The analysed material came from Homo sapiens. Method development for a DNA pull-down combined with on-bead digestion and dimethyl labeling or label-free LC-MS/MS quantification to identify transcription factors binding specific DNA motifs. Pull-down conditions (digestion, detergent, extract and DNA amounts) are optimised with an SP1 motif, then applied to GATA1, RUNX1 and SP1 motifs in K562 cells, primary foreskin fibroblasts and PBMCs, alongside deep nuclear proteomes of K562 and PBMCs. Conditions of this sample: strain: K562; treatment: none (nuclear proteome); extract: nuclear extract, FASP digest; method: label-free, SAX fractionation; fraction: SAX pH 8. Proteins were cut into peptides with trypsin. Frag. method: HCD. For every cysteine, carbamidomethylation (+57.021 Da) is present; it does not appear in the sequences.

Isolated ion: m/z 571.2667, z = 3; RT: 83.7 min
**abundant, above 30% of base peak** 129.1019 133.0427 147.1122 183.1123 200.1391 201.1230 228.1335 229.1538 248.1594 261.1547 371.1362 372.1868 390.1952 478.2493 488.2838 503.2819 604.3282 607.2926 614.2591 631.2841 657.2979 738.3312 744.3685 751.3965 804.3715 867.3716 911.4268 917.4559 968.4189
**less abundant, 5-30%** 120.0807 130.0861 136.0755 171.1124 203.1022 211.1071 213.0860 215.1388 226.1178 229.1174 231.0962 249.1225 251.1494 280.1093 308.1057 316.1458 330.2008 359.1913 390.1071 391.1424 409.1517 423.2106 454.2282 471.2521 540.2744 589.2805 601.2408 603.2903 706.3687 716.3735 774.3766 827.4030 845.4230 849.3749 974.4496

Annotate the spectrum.
129.1019: y1-H2O+
130.0861: y1-NH3+
133.0427: Imm-C(cam)
147.1122: y1+
248.1594: y2+
316.1458: b5++
359.1913: y3-H2O+
390.1071: internal DNC
423.2106: b7++
454.2282: b4-NH3+
471.2521: b4+
478.2493: y4+
589.2805: y5-H2O+
603.2903: a5+
607.2926: y5+
614.2591: b5-NH3+
631.2841: b5+
716.3735: a6+
738.3312: y6+
744.3685: b6+
827.4030: b7-H2O+
845.4230: b7+
867.3716: y7+
968.4189: y8+
974.4496: b8+

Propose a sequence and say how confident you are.
KIDNCLTEMETETK 0.99

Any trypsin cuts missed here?
1 (after K1).

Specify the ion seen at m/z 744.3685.
Peak m/z 744.3685 -> b6+: the first 6 residues (KIDNCL), charge 1+.